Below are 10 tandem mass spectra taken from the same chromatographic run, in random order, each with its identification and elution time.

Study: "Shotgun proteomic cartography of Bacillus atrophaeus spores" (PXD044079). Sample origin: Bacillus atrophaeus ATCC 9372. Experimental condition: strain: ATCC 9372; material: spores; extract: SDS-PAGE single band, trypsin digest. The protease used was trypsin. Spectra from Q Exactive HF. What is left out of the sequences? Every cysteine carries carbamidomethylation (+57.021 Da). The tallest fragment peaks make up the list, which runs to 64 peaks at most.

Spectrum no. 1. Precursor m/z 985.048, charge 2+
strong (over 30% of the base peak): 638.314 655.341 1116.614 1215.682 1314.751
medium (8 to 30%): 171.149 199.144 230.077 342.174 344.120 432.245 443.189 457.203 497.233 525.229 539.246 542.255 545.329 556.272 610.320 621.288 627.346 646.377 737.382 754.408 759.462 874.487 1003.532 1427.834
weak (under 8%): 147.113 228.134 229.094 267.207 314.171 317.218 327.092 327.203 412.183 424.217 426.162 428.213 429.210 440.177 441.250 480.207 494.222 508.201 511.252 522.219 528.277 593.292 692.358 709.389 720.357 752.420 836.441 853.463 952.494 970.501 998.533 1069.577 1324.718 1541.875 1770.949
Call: VVDNNIVVLEDLTLDAVK
Estimated confidence: 99%
Explained peaks: 147.113 is y1 | 171.149 is a2 | 199.144 is b2 | 228.134 is NI internal | 229.094 is NN internal | 230.077 is DN internal | 314.171 is b3 | 317.218 is y3 | 327.203 is NIV internal | 342.174 is NNI internal | 344.120 is DNN internal | 428.213 is b4 | 432.245 is y4 | 443.189 is VDNN internal | 457.203 is DNNI internal | 525.229 is b5-NH3 | 542.255 is b5 | 545.329 is y5 | 627.346 is a6 | 638.314 is b6-NH3 | 646.377 is y6 | 655.341 is b6 | 737.382 is b7-NH3 | 754.408 is b7 | 759.462 is y7 | 874.487 is y8 | 1003.532 is y9 | 1116.614 is y10 | 1215.682 is y11 | 1314.751 is y12 | 1427.834 is y13 | 1541.875 is y14 | 1770.949 is y16
Retention time: 118.4 min

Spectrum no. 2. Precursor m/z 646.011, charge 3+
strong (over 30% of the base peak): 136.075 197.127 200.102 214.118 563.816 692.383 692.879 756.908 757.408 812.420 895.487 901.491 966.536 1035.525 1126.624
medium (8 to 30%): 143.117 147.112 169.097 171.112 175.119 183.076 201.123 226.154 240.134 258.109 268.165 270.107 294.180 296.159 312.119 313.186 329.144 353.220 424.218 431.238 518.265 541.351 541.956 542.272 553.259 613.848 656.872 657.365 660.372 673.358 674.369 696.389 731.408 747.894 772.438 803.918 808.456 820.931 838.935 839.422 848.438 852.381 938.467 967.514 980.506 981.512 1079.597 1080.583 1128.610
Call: (pyro)-QLAQEASVPKEVIEHFK
Estimated confidence: 99%
Explained peaks: 147.112 is y1 | 197.127 is a2 | 268.165 is a3 | 294.180 is y2 | 296.159 is b3 | 313.186 is LAQ internal | 329.144 is AQE internal | 424.218 is b4 | 431.238 is y3 | 542.272 is y4-H2O | 553.259 is b5 | 563.816 is y9^2 | 656.872 is y11^2 | 673.358 is y5 | 692.383 is y12^2 | 692.879 is y12^2 isotope | 696.389 is PKEVIE internal | 747.894 is y13-H2O^2 | 756.908 is y13^2 | 757.408 is y13^2 isotope | 772.438 is y6 | 812.420 is y14-NH3^2 | 820.931 is y14^2 | 1126.624 is y9
Retention time: 102.3 min

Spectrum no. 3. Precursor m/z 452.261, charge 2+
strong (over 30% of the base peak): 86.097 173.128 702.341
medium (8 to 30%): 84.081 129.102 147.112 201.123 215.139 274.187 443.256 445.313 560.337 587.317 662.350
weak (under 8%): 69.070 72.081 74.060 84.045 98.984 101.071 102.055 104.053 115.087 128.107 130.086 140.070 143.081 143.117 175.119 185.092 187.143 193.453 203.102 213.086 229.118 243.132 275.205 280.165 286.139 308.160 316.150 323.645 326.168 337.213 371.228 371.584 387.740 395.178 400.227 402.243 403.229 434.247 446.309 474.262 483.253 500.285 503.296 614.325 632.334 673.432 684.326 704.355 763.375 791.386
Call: ETLDGLKK
Estimated confidence: 99%
Explained peaks: 74.060 is immonium T | 84.045 is immonium E-H2O | 84.081 is immonium K-NH3 | 86.097 is immonium L/I | 102.055 is a1 | 129.102 is y1-H2O | 130.086 is y1-NH3 | 147.112 is y1 | 203.102 is a2 | 213.086 is b2-H2O | 275.205 is y2 | 286.139 is LDG internal | 326.168 is b3-H2O | 337.213 is y6^2 | 387.740 is y7^2 | 443.256 is p-H2O^2 | 445.313 is y4 | 560.337 is y5 | 673.432 is y6
Further peaks fit a co-eluting peptide: TVDSPEVR, 2+, precursor 451.73. Ions: 175.119 is y1 | 201.123 is b2 | 274.187 is y2 | 316.150 is b3 | 403.229 is y3 | 500.285 is y4 | 587.317 is y5 | 702.341 is y6
Retention time: 26.3 min

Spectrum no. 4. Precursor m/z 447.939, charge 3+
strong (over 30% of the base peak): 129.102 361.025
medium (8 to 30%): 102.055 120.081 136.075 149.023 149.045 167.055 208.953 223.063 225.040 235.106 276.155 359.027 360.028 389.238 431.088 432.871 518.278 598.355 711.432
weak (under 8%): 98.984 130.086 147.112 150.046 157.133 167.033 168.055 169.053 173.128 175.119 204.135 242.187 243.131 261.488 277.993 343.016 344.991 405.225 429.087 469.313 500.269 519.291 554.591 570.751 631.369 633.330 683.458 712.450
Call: KLVGAELIEIKE
Estimated confidence: 99%
Explained peaks: 102.055 is immonium E | 242.187 is b2 | 276.155 is y2 | 389.238 is y3 | 469.313 is b5 | 500.269 is y4-H2O | 518.278 is y4 | 598.355 is b6 | 631.369 is y5 | 711.432 is b7
Retention time: 78.9 min

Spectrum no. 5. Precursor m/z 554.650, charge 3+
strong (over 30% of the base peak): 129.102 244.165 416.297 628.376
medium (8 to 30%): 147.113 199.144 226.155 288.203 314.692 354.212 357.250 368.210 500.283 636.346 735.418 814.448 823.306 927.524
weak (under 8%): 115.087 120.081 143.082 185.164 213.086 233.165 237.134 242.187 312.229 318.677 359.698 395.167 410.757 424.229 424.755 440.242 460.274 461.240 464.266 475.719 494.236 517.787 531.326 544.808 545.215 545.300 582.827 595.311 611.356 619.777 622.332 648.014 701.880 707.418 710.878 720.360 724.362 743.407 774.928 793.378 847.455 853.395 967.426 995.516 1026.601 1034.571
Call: LKEQHVIADPDIRK
Estimated confidence: 99%
Explained peaks: 129.102 is y1-H2O | 147.113 is y1 | 213.086 is DP internal | 237.134 is HV internal | 242.187 is b2 | 314.692 is y5^2 | 318.677 is b5^2 | 359.698 is b6-NH3^2 | 368.210 is b6^2 | 395.167 is EQH internal | 416.297 is y3 | 424.755 is b7^2 | 460.274 is b8^2 | 464.266 is y8^2 | 494.236 is EQHV internal | 517.787 is b9^2 | 531.326 is y4 | 611.356 is y5-NH3 | 628.376 is y5 | 636.346 is b5 | 701.880 is y12-H2O^2 | 707.418 is a6 | 710.878 is y12^2 | 735.418 is b6 | 743.407 is y6 | 774.928 is y13^2 | 814.448 is y7 | 927.524 is y8 | 1026.601 is y9 | 1034.571 is b9
Retention time: 31.4 min

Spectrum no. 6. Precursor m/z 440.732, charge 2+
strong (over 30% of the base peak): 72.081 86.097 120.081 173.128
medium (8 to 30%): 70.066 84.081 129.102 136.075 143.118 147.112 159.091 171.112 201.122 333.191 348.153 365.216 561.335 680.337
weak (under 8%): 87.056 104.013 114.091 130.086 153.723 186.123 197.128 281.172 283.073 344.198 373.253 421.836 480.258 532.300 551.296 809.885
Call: SLEAFWK
Estimated confidence: 99%
Explained peaks: 84.081 is immonium K-NH3 | 86.097 is immonium L/I | 120.081 is immonium F | 129.102 is y1-H2O | 130.086 is y1-NH3 | 147.112 is y1 | 159.091 is immonium W | 173.128 is a2 | 201.122 is b2 | 333.191 is y2 | 348.153 is EAF internal | 480.258 is y3 | 551.296 is y4 | 680.337 is y5
Retention time: 86.8 min

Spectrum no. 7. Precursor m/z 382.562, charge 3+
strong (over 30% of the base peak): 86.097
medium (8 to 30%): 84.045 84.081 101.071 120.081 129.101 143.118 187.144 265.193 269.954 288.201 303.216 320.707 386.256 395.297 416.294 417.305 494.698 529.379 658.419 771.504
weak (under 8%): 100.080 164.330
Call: M(ox)NILELIRK
Estimated confidence: 99%
Explained peaks: 84.045 is immonium E-H2O | 84.081 is immonium K-NH3 | 86.097 is immonium L/I | 129.101 is y1-H2O | 265.193 is y4^2 | 303.216 is y2 | 320.707 is y5-H2O^2 | 386.256 is y6^2 | 416.294 is y3 | 529.379 is y4 | 658.419 is y5 | 771.504 is y6
Retention time: 80.1 min

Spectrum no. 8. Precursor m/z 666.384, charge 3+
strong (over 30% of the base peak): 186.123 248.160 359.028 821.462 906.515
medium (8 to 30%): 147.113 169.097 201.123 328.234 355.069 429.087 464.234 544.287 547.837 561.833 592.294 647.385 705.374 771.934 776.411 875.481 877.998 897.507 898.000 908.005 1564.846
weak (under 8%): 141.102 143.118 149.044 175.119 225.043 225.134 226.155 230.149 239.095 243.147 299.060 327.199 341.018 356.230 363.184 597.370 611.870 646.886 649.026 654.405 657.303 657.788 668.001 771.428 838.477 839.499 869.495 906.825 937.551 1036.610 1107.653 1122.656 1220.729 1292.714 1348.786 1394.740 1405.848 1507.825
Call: GKGIVVREPSVVALQTDTK
Estimated confidence: 99%
Explained peaks: 147.113 is y1 | 169.097 is b2-NH3 | 186.123 is b2 | 225.134 is b3-H2O | 230.149 is y2-H2O | 243.147 is b3 | 248.160 is y2 | 328.234 is a4 | 356.230 is b4 | 363.184 is y3 | 464.234 is y4 | 561.833 is b11^2 | 592.294 is y5 | 646.886 is b13^2 | 647.385 is b13^2 isotope | 705.374 is y6 | 771.934 is y14^2 | 776.411 is y7 | 821.462 is y15^2 | 839.499 is b8 | 869.495 is y16-NH3^2 | 875.481 is y8 | 877.998 is y16^2 | 897.507 is y17-H2O^2 | 898.000 is y17-NH3^2 | 906.515 is y17^2 | 1122.656 is b11 | 1405.848 is b14
Retention time: 60.7 min

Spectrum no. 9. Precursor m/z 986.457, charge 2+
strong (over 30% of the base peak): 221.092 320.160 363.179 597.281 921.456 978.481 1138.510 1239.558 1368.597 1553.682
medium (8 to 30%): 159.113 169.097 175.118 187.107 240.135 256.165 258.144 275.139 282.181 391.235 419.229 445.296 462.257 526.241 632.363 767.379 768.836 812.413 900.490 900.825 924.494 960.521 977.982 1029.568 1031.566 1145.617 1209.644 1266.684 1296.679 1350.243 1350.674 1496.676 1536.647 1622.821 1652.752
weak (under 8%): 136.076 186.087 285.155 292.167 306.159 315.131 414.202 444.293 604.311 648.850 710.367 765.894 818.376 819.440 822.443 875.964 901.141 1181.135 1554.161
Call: YGVVGQETCGPGGIAYGMR
Estimated confidence: 99%
Explained peaks: 136.076 is immonium Y | 175.118 is y1 | 186.087 is GQ internal | 221.092 is b2 | 256.165 is GVV internal | 285.155 is VGQ internal | 292.167 is a3 | 306.159 is y2 | 315.131 is GQE internal | 320.160 is b3 | 363.179 is y3 | 391.235 is a4 | 419.229 is b4 | 526.241 is y4 | 597.281 is y5 | 604.311 is b6 | 710.367 is y6 | 767.379 is y7 | 768.836 is y15-NH3^2 | 818.376 is y16-NH3^2 | 921.456 is y9 | 978.481 is y10 | 1138.510 is y11 | 1239.558 is y12 | 1368.597 is y13 | 1496.676 is y14 | 1536.647 is y15-NH3 | 1553.682 is y15 | 1652.752 is y16
Retention time: 84.5 min

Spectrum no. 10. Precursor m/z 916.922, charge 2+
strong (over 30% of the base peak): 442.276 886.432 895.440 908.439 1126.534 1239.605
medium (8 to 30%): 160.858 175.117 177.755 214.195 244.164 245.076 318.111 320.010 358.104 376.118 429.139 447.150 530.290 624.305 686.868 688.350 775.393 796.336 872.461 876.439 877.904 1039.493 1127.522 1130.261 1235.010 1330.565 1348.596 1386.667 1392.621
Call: EDMAFLSYTSGTTGQPK
Estimated confidence: 99%
Explained peaks: 244.164 is y2 | 245.076 is b2 | 318.111 is DMA internal | 358.104 is b3-H2O | 376.118 is b3 | 429.139 is b4-H2O | 447.150 is b4 | 530.290 is y5 | 688.350 is y7 | 775.393 is y8 | 876.439 is y9 | 1039.493 is y10 | 1126.534 is y11 | 1239.605 is y12 | 1386.667 is y13
Retention time: 93.1 min